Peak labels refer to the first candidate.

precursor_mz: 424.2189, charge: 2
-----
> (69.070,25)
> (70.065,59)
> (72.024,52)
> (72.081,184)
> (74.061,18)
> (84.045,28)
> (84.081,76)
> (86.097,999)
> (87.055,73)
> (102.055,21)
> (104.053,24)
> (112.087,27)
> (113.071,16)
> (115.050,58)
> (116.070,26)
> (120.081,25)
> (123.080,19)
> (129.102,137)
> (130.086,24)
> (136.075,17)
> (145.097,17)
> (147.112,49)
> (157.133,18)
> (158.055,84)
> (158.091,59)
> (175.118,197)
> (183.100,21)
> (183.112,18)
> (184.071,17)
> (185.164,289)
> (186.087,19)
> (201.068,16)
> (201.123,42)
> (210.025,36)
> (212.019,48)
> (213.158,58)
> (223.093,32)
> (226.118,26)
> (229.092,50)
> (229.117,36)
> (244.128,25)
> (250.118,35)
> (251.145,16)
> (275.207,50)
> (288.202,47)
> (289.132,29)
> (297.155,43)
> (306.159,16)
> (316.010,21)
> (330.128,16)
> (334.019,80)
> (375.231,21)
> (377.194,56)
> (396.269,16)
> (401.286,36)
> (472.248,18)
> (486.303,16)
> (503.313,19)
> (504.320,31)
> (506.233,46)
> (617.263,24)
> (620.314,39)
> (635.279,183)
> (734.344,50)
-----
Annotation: 175.118 y1 +R, 306.159 y2 +M, 377.194 y3 +A, 506.233 y4 +E, 635.279 y5 +E, 734.344 y6 +V, 213.158 b2 +IV, 158.091 y1-NH3, 289.132 y2-NH3, 617.263 y5-H2O, 185.164 a2, 201.123 VE-CO internal, 229.117 VE internal, 330.128 EEA internal, 72.081 Imm-V, 84.045 Imm-E-H2O, 86.097 Imm-L/I, 102.055 Imm-E, 104.053 Imm-M, 112.087 Imm-R-NH3
Peptide call: IVEEAMR, probability 99%
PTMs: none | Formula: C35H62N10O12S | Theoretical neutral mass: 846.4269 Da | Mass error: -4.4 ppm | Explained intensity: 60% | Bond coverage: 6 of 6 | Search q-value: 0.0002 | Protein: UDP-N-acetylglucosamine 2-epimerase-like protein (NITMOv2_3399, A0A0K2GFR0) | Location: 334-340 | Species: Nitrospira moscoviensis

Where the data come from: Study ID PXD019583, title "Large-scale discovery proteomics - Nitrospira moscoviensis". Organism: Nitrospira moscoviensis. Protease: trypsin. Mass spectrometer used: Q Exactive.